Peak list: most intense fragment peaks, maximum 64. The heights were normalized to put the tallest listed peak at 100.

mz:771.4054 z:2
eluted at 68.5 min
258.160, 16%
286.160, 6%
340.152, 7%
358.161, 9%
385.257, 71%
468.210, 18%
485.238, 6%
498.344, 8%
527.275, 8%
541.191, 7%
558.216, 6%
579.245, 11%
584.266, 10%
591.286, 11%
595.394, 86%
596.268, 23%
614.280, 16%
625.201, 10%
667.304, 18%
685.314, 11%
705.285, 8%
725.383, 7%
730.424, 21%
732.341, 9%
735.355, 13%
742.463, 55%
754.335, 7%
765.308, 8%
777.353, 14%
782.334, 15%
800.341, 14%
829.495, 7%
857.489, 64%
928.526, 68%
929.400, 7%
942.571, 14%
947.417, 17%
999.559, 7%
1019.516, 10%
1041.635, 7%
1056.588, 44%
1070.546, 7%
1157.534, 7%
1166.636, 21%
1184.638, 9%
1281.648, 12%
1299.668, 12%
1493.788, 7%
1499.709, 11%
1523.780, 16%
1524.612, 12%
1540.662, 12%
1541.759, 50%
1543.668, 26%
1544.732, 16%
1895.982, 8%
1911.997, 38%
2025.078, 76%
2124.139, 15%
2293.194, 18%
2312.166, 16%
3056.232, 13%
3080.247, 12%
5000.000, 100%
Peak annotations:
ion	m/z
b(3)-18	340.152
b(3)	358.161
y(3)	385.257
b(4)-18	468.210
int. IDQQ	485.238
y(4)	498.344
y(5)	595.394
b(5)-18	596.268
b(5)	614.280
b(6)-18	667.304
b(6)	685.314
y(6)	742.463
b(7)-18	782.334
b(7)	800.341
y(7)	857.489
y(8)	928.526
b(8)-18	929.400
b(8)	947.417
y(9)	1056.588
b(10)	1157.534
y(10)-18	1166.636
y(10)	1184.638
y(11)-18	1281.648
y(11)	1299.668
Peptide call: EIDQQADFPIPIR
Probability correct: 99%
Mods: none; Molecular formula: C69H108N18O22; Monoisotopic mass: 1540.7886 Da; Error: +5.0 ppm; Explained intensity: 48%; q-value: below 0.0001; Neutral mass: 1540.796 Da

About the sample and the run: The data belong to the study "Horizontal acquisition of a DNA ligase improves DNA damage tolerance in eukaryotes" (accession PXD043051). Sample from Adineta vaga. Peptides were generated by digestion with trypsin. Mass spectrometer used: timsTOF Pro.